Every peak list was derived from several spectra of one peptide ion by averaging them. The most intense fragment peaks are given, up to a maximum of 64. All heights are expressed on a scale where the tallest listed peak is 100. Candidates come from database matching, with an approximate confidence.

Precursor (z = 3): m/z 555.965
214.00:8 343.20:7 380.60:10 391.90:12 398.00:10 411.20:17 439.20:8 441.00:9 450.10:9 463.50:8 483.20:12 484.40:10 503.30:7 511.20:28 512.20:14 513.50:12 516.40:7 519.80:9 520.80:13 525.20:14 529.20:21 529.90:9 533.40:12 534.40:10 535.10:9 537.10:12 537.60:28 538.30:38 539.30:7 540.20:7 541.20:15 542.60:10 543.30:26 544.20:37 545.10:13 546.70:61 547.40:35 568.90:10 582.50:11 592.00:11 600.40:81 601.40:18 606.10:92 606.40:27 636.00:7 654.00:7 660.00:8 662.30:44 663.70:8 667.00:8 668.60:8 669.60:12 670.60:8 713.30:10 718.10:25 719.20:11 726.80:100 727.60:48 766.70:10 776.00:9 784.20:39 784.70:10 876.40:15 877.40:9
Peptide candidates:
  VNELSQDVISLHSPK, probability 0.99
Calculated mass: 1664.8733 Da | Protein: M-phase phosphoprotein 6 homolog (mpp6, O14076) | Protein's organism: Schizosaccharomyces pombe
Peak annotations: 441.00 [y8++]; 606.10 [y11++]; 662.30 [y12++]; 726.80 [y13++]; 784.20 [y14++]; 214.00 [b2]; 343.20 [b3]; 439.20 [b4-NH3]; 525.20 [b5-H2O]; 543.30 [b5 or b10++]

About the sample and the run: Organism(s): Schizosaccharomyces pombe. Fragmentation was carried out by CID. The fragment scans are low resolution (about ±0.5 m/z).